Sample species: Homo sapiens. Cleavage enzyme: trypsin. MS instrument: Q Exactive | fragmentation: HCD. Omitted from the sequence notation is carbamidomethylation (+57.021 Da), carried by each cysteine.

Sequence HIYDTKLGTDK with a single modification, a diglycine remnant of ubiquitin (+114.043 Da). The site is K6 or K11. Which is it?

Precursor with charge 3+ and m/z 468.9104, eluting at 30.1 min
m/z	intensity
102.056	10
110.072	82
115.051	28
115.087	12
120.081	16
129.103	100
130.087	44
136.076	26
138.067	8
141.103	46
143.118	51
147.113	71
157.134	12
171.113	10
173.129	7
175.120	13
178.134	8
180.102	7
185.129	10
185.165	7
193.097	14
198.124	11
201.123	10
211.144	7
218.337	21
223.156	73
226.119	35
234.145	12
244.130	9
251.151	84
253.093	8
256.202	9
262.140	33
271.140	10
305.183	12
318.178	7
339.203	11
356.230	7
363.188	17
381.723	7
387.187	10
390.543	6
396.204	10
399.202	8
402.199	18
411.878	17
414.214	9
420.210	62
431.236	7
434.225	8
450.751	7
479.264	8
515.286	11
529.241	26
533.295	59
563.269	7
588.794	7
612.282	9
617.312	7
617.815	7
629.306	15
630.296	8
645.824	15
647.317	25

K6 carries the modification: HIYDTK[GG]LGTDK. For y1 at 147.113, y4 at 420.210 and y5 at 533.295, K6 gives a match and placement on K11 gives none.

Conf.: 99%
Annotation: H immonium (110.07) | y1-H2O (129.10) | y1-NH3 (130.09) | Y immonium (136.08) | int(LG-CO) (143.12) | y1 (147.11) | int(LG) (171.11) | a2 (223.16) | y2-H2O (244.13) | b2 (251.15) | y2 (262.14) | int(K[GG]L) (356.23) | y3 (363.19) | int(LGTD) (387.19) | b3-H2O (396.20) | y4-H2O (402.20) | b3 (414.21) | y4 (420.21) | y5-H2O (515.29) | b4 (529.24) | y5 (533.30) | b5-H2O (612.28)